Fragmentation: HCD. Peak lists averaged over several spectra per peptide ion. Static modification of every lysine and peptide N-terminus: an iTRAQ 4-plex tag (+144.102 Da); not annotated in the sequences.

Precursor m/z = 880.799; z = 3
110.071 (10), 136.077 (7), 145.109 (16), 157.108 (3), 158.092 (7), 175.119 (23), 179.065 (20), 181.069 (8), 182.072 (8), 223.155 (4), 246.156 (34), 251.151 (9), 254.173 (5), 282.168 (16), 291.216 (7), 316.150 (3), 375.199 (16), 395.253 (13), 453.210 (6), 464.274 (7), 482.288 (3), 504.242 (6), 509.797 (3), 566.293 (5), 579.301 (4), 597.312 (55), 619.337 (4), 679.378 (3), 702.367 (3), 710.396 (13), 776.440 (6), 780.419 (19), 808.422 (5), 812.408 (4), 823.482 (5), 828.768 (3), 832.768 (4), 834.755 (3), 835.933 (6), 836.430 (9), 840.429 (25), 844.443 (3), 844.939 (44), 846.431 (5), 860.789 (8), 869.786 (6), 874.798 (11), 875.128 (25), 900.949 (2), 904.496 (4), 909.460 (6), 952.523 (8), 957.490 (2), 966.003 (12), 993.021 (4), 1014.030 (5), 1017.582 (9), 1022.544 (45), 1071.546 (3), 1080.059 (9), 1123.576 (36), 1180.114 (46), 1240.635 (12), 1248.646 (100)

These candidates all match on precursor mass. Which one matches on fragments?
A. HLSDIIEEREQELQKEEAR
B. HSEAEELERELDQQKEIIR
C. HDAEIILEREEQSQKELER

HLSDIIEEREQELQKEEAR (A). The b and y ions that match come to 25 for A, 3 for B and 6 for C.

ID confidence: 0.99
Annotated peaks:
110.071  imm. H
145.109  whole tag
157.108  y1-H2O+
158.092  y1-NH3+
175.119  y1+
246.156  y2+
254.173  a1+
282.168  b1+
316.150  LSD internal
375.199  y3+
395.253  b2+
464.274  b3-H2O+
482.288  b3+
504.242  y4+
579.301  b4-H2O+
597.312  b4+
619.337  b9++
702.367  y10++
710.396  b5+
776.440  y5+
780.419  y11++
812.408  b12++
823.482  b6+
835.933  y12-H2O++
836.430  y12-NH3++
844.939  y12++
874.798  parent-H2O+++
875.128  parent-NH3+++
900.949  y13-NH3++
904.496  y6+
909.460  y13++
952.523  b7+
957.490  y14-NH3++
966.003  y14++
1014.030  y15-NH3++
1017.582  y7+
1022.544  y15++
1071.546  y16-NH3++
1080.059  y16++
1123.576  y17++
1180.114  y18++